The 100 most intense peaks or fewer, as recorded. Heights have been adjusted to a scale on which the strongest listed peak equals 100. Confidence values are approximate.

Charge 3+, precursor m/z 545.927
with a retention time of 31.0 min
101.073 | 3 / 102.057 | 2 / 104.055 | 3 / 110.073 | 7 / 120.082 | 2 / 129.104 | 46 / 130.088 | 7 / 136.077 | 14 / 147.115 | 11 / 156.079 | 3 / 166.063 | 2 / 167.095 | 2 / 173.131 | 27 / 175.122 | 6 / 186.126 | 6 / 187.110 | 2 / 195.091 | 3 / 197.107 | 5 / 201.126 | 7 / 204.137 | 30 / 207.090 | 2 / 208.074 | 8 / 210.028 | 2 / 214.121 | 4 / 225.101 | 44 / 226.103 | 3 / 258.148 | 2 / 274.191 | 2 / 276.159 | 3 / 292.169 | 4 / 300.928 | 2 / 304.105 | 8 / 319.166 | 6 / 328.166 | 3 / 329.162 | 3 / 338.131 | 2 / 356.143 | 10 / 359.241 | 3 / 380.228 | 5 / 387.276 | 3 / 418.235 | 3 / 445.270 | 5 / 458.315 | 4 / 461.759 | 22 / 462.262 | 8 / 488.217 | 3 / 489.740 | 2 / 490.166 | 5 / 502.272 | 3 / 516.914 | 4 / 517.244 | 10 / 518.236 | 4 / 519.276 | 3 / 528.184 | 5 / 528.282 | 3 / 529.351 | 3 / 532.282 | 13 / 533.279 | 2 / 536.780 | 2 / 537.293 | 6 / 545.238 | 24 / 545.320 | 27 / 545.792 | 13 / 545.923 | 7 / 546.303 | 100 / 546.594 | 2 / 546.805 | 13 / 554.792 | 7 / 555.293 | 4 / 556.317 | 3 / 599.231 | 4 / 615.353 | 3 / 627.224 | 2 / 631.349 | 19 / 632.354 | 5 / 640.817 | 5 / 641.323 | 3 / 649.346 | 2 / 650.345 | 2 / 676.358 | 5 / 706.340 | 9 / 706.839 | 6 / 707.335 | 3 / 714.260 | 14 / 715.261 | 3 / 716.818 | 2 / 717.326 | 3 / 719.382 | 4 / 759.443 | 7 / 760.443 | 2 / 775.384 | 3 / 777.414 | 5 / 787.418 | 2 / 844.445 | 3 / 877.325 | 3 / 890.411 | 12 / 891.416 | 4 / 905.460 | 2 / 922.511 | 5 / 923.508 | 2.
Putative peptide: SHMGDAN(deam)YKVNVDGK [near certain, 99%]
Modifications: deamidation on N7
Molecular formula: C68H106N20O25S
Theoretical neutral mass: 1634.7359 Da
Matched intensity: 49%
Backbone bonds with an ion: 13 of 14
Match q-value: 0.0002
Precursor neutral mass: 1634.759 Da
Explained peaks:
imm M 104.055
imm H 110.073
y1-H2O 129.104
y1-NH3 130.088
imm Y 136.077
y1 147.115
y2-H2O 186.126
y2-NH3 187.110
a2 197.107
y2 204.137
b2-H2O 207.090
internal VN 214.121
b2 225.101
b2 iso1 226.103
internal YK 292.169
y3 319.166
b3-H2O 338.131
b3 356.143
y7^2 380.228
y4 418.235
y8^2 461.759
y8^2 iso1 462.262
y14^3 516.914
y9^2 519.276
y5 532.282
precursor^3 545.923
y10^2 554.792
y10^2 iso1 555.293
b6 599.231
y6 631.349
y6 iso1 632.354
y12^2 640.817
y12^2 iso1 641.323
y13^2 706.340
y13^2 iso1 706.839
y13^2 iso2 707.335
b7 714.260
b7 iso1 715.261
b13^2 716.818
y7 759.443
y7 iso1 760.443
b8 877.325
y8 922.511
y8 iso1 923.508

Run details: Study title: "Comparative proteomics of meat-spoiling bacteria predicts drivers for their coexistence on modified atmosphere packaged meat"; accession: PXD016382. Conditions of this sample: material: bacterial cells; medium: meat simulation medium; time: exponential growth phase. Peptides were produced with trypsin as the protease. Instrument used: Q Exactive HF-X. Fragmentation used: HCD.